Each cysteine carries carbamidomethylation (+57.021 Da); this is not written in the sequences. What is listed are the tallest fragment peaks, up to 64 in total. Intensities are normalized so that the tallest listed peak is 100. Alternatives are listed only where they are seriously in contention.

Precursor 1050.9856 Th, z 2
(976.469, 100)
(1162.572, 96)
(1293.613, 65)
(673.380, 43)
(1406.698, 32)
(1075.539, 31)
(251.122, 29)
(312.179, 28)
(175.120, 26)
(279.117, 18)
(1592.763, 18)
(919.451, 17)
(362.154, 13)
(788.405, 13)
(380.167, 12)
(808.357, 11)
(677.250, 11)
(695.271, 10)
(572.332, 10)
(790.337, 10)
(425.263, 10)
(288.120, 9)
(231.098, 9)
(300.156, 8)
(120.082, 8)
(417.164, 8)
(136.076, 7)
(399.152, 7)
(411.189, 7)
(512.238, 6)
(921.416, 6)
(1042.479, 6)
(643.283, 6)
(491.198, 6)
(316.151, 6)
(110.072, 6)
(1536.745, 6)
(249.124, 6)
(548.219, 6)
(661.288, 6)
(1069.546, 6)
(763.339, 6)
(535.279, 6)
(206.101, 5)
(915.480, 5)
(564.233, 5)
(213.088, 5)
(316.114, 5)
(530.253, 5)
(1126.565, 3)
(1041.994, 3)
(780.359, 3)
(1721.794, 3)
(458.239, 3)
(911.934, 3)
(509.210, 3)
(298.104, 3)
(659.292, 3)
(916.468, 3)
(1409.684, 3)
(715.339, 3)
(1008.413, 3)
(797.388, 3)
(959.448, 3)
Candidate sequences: {"MFTEGELMSVGMDTFIHR": 0.99}
Mods: none | Mass error: +4.2 ppm | Bonds covered: 15 of 17 | Protein match: Serine/threonine-protein kinase STK11 (STK11, Q15831) | Taxon: Homo sapiens | Precursor neutral mass: 2099.957 Da | Residues the ladder does not order: M1-F2, G5-E6
Fragment assignments:
- 110.072: imm H
- 120.082: imm F
- 175.120: y1
- 213.088: int(TE-H2O)
- 231.098: int(TE)
- 249.124: int(FT)
- 251.122: a2
- 279.117: b2
- 288.120: int(TEG)
- 298.104: int(EGE-H2O)
- 300.156: int(GEL)
- 312.179: y2
- 316.114: int(EGE)
- 362.154: b3-H2O
- 380.167: b3
- 417.164: int(TEGE)
- 425.263: y3
- 491.198: b4-H2O
- 509.210: b4
- 548.219: b5-H2O
- 572.332: y4
- 673.380: y5
- 695.271: b6
- 780.359: a7
- 788.405: y6
- 808.357: b7
- 911.934: y16²⁺
- 919.451: y7
- 959.448: y8-NH3
- 976.469: y8
- 1008.413: b9-H2O
- 1042.479: prec-NH3²⁺
- 1075.539: y9
- 1162.572: y10
- 1293.613: y11
- 1406.698: y12
- 1592.763: y14
- 1721.794: y15

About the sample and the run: The sample analysed here came from Homo sapiens. The fragments were produced by HCD.